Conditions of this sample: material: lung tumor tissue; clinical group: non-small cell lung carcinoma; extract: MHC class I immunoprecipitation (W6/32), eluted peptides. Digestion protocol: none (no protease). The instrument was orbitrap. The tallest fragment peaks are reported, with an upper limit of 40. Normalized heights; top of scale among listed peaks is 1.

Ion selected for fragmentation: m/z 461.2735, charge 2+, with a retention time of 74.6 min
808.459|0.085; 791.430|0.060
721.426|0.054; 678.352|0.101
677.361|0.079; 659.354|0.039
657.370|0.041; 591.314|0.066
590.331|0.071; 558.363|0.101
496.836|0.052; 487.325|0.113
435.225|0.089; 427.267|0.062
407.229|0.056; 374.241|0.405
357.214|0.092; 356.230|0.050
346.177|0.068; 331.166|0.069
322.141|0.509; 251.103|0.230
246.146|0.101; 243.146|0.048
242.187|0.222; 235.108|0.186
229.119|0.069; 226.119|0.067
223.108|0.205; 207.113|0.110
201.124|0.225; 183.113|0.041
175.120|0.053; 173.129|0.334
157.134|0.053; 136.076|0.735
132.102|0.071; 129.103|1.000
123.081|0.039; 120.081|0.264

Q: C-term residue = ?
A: L/I, leucine or isoleucine.

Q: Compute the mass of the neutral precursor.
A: Neutral mass: 920.532 Da; formula: (m/z − 1.00728) × 2.

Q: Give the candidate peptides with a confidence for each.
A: ISYAIKNI - confident, 99%

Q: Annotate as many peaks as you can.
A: y1 at 132.102, y2 at 246.146, y3 at 374.241, y4 at 487.325, y5 at 558.363, y6 at 721.426, y7 at 808.459, b2 at 201.124, b4 at 435.225, y2-17 at 229.119, y3-18 at 356.230, y3-17 at 357.214, y7-17 at 791.430, b2-18 at 183.113, b3-18 at 346.177, a2 at 173.129, a4 at 407.229, int YA-28 at 207.113, int SY-28 at 223.108, int YA at 235.108, int IK at 242.187, int KN at 243.146, int SY at 251.103, int SYA at 322.141, int AIKN at 427.267, Imm-Y at 136.076

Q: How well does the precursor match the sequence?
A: That is an error of -0.7 ppm, since the calculated m/z is 461.2738.